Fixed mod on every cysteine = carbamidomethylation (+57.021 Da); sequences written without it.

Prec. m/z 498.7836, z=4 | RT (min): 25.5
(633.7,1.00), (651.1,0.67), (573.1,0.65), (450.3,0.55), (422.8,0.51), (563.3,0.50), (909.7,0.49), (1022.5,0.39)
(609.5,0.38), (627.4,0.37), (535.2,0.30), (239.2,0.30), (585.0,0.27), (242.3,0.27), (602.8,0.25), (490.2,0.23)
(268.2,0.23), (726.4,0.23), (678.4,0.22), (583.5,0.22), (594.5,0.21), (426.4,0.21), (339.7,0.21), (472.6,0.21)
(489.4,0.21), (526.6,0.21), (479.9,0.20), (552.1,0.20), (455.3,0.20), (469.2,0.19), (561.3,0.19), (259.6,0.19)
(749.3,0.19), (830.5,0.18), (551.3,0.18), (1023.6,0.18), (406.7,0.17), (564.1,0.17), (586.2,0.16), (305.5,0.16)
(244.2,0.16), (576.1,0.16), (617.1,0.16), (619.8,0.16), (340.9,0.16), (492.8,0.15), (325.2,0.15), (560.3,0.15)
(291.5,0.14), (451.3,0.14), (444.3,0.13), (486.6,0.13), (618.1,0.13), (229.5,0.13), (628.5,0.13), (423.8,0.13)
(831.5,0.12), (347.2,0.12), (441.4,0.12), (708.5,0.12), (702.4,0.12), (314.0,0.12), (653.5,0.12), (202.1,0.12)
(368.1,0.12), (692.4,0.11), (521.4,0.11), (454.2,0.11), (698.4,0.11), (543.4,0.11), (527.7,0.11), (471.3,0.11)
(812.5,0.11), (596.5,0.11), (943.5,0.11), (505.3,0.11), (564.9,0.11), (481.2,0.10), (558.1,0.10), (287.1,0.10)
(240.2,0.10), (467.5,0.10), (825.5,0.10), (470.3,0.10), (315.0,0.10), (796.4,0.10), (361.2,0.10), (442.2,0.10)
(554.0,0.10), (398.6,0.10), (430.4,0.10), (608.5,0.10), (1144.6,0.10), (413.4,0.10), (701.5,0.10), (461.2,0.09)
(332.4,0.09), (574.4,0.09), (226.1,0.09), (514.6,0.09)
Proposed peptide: THPNIEGVSNLEVIKTLK (secure)
Chemical formula: C88H150N24O28; Calculated monoisotopic mass: 1991.1051 Da; Precursor mass error: +0.1 ppm; Matched intensity: 23%; Backbone bonds with an ion: 10 of 17; From protein: Plectin/eS10 N-terminal domain-containing protein (rps-10, O01869); Location: 31-48; Measured neutral mass: 1991.105 Da; Order not fixed by the main ion series: T1-H2, P3-N4, S9-L11, V13-I14, T16-K18
Annotated peaks: 239.2 b2, 242.3 y2-H2O, 361.2 y3, 450.3 b4, 451.3 b4 iso1, 489.4 y4, 563.3 b5, 564.1 b5 iso1, 573.1 y10++, 651.1 y12++, 692.4 b6, 701.5 y6, 749.3 b7, 830.5 y7, 831.5 y7 iso1, 1144.6 b11-H2O or y10

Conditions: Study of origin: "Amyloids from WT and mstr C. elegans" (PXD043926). Organism of origin: Caenorhabditis elegans. Young adult worms homogenized in NP-40 lysis buffer, Benzonase-treated; insoluble pellet washed, amyloids recovered in water washes and salted out with 200 mM NaCl; trypsin and chymotrypsin digestion; Orbitrap Fusion Lumos LC-MS/MS. Digested with trypsin. Spectra were recorded on Orbitrap Fusion Lumos using HCD fragmentation. Fragments were measured at unit resolution, so match them within 0.5 m/z.